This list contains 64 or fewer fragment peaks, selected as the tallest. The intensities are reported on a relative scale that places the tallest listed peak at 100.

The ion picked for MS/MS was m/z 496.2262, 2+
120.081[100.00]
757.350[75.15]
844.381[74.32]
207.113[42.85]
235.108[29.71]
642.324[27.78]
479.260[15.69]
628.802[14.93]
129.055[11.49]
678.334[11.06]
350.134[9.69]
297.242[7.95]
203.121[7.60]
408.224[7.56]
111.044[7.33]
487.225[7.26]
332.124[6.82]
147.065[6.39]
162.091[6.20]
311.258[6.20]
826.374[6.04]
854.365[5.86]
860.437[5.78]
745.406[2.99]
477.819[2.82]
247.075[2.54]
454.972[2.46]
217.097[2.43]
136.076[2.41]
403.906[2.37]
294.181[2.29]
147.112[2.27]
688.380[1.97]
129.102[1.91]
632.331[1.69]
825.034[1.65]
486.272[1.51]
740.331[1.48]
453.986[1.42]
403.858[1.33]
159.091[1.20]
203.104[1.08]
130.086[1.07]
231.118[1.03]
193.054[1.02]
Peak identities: 147.112 (y1), 294.181 (y2), 408.224 (y3), 479.260 (y4), 642.324 (y5), 757.350 (y6), 844.381 (y7), 235.108 (b2), 350.134 (b3), 129.102 (y1-H2O), 130.086 (y1-NH3), 740.331 (y6-NH3), 826.374 (y7-H2O), 217.097 (b2-H2O), 332.124 (b3-H2O), 207.113 (a2), 487.225 (prec-H2O^2+), 120.081 (Imm-F), 136.076 (Imm-Y)
Top hit: FSDYANFK
Confidence in the match: near certain, 99%
Mass error: -6.9 ppm; Explained intensity: 78%; Backbone bonds with an ion: 7 of 7; Residues the ladder does not order: none

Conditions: The sample originates from Homo sapiens. Method used for fragmentation: HCD.